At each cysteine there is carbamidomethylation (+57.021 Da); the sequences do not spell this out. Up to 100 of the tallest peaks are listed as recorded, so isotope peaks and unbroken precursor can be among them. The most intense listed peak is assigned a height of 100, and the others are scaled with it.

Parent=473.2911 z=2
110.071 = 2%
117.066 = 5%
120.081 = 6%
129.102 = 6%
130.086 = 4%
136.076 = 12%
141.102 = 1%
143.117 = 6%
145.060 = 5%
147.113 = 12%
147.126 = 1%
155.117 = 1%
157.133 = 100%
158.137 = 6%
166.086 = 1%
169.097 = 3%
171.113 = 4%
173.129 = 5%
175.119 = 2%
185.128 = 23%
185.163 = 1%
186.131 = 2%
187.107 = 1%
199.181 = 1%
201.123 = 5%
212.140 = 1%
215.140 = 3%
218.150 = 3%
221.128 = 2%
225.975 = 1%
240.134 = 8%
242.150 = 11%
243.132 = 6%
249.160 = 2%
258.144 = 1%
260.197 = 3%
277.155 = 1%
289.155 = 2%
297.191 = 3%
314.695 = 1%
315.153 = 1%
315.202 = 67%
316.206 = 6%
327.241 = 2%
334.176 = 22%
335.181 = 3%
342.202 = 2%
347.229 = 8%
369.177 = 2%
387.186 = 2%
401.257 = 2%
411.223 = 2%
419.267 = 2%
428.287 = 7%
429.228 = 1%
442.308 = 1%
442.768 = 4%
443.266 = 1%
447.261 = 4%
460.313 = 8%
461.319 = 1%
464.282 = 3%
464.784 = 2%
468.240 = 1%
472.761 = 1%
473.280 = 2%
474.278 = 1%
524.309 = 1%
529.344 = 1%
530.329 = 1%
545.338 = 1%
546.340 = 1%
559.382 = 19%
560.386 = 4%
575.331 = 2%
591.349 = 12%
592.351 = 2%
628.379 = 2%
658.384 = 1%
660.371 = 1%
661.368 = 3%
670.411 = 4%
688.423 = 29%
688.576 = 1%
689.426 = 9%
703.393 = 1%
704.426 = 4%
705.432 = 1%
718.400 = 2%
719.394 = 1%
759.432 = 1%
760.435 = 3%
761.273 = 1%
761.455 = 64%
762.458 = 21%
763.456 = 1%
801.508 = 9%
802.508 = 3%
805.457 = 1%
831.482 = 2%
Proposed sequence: AIGLYIPAK 99%
Mods: none; Error: -2.0 ppm; Intensity explained: 66%; Cleavages seen: 7 of 8; Neutral mass: 944.568 Da
Annotated peaks:
157.133 a2
315.202 y3
761.455 y7
185.128 b2
334.176 GLY internal
762.458 y7 13C
136.076 Y immonium
591.349 y5
147.113 y1
242.150 b3
428.287 y4
158.137 a2 13C
316.206 y3 13C
129.102 y1-H2O
143.117 IG-CO internal
201.123 y2-NH3
130.086 y1-NH3
171.113 IG internal
447.261 IGLY internal
297.191 y3-H2O
464.282 precursor-H2O²⁺
169.097 PA internal
218.150 y2
335.181 GLY internal 13C
592.351 y5 13C
249.160 LY-CO internal
464.784 precursor-H2O²⁺ 13C
186.131 b2 13C
141.102 PA-CO internal
763.456 y7 13C2
277.155 LY internal

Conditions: The analysed material came from Scophthalmus maximus. The sample: material: liver lipid droplets; time: 48 hours post-injection; treatment: PBS injection (control). The protease here was trypsin. Fragmentation was carried out by HCD, with Q Exactive HF as the instrument.